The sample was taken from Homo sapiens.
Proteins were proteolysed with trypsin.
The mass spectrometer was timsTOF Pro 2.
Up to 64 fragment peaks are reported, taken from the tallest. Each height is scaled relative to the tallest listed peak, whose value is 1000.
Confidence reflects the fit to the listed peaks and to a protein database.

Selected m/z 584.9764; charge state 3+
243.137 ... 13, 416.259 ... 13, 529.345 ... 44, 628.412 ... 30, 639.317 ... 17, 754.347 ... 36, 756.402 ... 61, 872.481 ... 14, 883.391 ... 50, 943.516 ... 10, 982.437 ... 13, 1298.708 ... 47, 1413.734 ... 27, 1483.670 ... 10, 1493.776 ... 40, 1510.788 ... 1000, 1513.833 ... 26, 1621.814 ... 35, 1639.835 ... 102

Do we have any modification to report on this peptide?
No modification to report.

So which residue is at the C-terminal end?
Arginine, R.

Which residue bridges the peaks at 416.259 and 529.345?
Peak-to-peak difference 113.086; matches leucine or isoleucine (L/I), residue mass 113.084.

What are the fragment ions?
[(416.26, "y3 +QLR"), (529.35, "y4 +L"), (628.41, "y5 +V"), (872.48, "y7 +DE"), (943.52, "y8 +A"), (1298.71, "y11 +RAQ"), (1413.73, "y12 +D"), (1510.79, "y13 +P"), (1639.84, "y14 +E"), (243.14, "b2 +IE"), (1493.78, "y13-NH3"), (1621.81, "y14-H2O"), (639.32, "internal PDRAQA")]

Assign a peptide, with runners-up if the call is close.
IEPDRAQADEVLQLR (99%)

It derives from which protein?
Periplakin (PPL, O60437), residues 1000 to 1014.

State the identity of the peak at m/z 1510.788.
m/z 1510.788 is identified as y13, representing the last 13 residues (PDRAQADEVLQLR), charge 1+.